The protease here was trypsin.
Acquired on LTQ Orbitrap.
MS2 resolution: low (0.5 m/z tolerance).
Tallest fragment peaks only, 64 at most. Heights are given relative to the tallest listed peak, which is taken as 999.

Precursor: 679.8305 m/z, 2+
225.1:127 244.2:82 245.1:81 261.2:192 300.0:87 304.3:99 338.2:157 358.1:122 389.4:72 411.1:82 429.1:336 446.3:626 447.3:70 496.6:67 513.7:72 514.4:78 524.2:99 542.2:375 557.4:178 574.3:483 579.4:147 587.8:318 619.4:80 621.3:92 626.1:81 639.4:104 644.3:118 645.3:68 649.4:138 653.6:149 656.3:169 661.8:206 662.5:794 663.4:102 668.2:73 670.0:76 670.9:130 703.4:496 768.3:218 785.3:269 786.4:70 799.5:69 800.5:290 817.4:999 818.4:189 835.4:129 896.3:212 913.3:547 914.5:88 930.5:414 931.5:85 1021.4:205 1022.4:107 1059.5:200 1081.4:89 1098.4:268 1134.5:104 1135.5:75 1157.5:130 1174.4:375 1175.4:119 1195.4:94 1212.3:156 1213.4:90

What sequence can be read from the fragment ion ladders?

The precursor sits at m/z 679.8305 with charge 2+, so the neutral mass is 1357.646 Da.

Take water plus a proton (19.018) as the start and read the y series from the C-terminus:
y2 261.2: +242.2 = a mass that would fit E + L/I, or K/Q + N
y3 389.4: +128.2 = K/Q
y4 446.3: +56.9 = G
y5 574.3: +128.0 = K/Q
y6 703.4: +129.1 = E
y7 817.4: +114.0 = N
y8 930.5: +113.1 = L/I
y9 1059.5: +129.0 = E
y10 1174.4: +114.9 = D
Mass difference, last y ion to MH+: 184.3 = a mass that would fit A + L/I, or P + S

b-ion series, N-terminus onward, starting at 1.007 (a proton):
b? 300.0: +299.0 = a mass that would fit L/I + W
b? 429.1: +129.1 = E
b? 542.2: +113.1 = L/I
b? 656.3: +114.1 = N
b? 785.3: +129.0 = E
b? 913.3: +128.0 = K/Q
b? 1098.4: +185.1 = a mass that would fit A + N, or G + K/Q
Final b -> MH+ less water: 242.2 = a mass that would fit E + L/I, or K/Q + N

The steps fix [184.3]DELNE(K/Q)G(K/Q)[242.2], where a mass stands for residues that they leave open. Leu and Ile weigh the same, so both are written L.

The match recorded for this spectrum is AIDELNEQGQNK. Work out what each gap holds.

AI accounts for the 184.3 gap (calc. 184.121).
NK accounts for the 242.2 gap (calc. 242.138).
Total: 1357.647 Da calculated, 1357.646 Da from the precursor.

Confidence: secure, 99%
Peak annotations:
  261.2 y2
  389.4 y3
  446.3 y4
  574.3 y5
  703.4 y6
  817.4 y7
  930.5 y8
  1059.5 y9
  1174.4 y10
  587.8 y10^2
  644.3 y11^2
  300.0 b3
  429.1 b4
  542.2 b5
  656.3 b6
  785.3 b7
  913.3 b8
  1098.4 b10
  244.2 y2-17
  799.5 y7-18
  1157.5 y10-17
  411.1 b4-18
  524.2 b5-18
  639.4 b6-17
  768.3 b7-17
  896.3 b8-17
  1081.4 b10-17
  1195.4 b11-17
  514.4 a5
  670.9 parent-18^2
  447.3 y4 isotope
  786.4 b7 isotope
  818.4 y7 isotope
  914.5 b8 isotope
  931.5 y8 isotope
  1175.4 y10 isotope